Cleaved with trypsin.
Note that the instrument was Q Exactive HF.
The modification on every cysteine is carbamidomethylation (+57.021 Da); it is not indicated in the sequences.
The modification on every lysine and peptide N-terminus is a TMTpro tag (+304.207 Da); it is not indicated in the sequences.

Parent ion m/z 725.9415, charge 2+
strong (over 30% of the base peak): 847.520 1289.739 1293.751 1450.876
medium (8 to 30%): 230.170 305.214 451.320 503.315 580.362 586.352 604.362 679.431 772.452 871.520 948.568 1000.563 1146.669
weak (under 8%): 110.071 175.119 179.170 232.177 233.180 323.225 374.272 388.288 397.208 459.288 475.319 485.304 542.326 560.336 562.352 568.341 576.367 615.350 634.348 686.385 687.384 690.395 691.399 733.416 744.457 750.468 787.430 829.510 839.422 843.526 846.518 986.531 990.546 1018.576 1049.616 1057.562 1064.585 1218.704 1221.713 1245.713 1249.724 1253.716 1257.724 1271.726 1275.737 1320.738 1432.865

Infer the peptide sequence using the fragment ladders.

Precursor: m/z 725.9415; charge: 2+; neutral mass: 1449.868 Da.

y series from the C-terminal end, starting value H2O + H+ (19.018):
y1 451.320: +432.302 = K(+304.21)
y2 580.362: +129.042 = E
y3 679.431: +99.069 = V
y4 750.468: +71.037 = A
y5 847.520: +97.052 = P
y6 948.568: +101.048 = T
y7 1049.616: +101.048 = T
Intact peptide (MH+) less the final y ion: 401.26 = P with the terminal +304.21

The b series is read from the N-terminus and starts from a proton (1.007):
b2 503.315: +502.308 = a mass that would fit P + T, after taking off the terminal +304.21
b3 604.362: +101.047 = T
b5 772.452: +168.090 = a mass that would fit A + P
b6 871.520: +99.068 = V
b7 1000.563: +129.043 = E
Taking water and the last b ion from MH+ leaves 432.30 = K(+304.21)

matched_peptide = PTTPAVEK; calculated_mass = 1449.869 Da.

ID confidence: 99%
Assignments:
m/z 451.320: y1
m/z 580.362: y2
m/z 679.431: y3
m/z 750.468: y4
m/z 847.520: y5
m/z 948.568: y6
m/z 1049.616: y7
m/z 503.315: b2
m/z 604.362: b3
m/z 772.452: b5
m/z 871.520: b6
m/z 1000.563: b7
m/z 562.352: y2-H2O
m/z 829.510: y5-H2O
m/z 485.304: b2-H2O
m/z 586.352: b3-H2O
m/z 374.272: a1
m/z 475.319: a2
m/z 576.367: a3
m/z 744.457: a5
m/z 843.526: a6
m/z 1450.876: precursor
m/z 397.208: internal PAVE
m/z 305.214: tag ion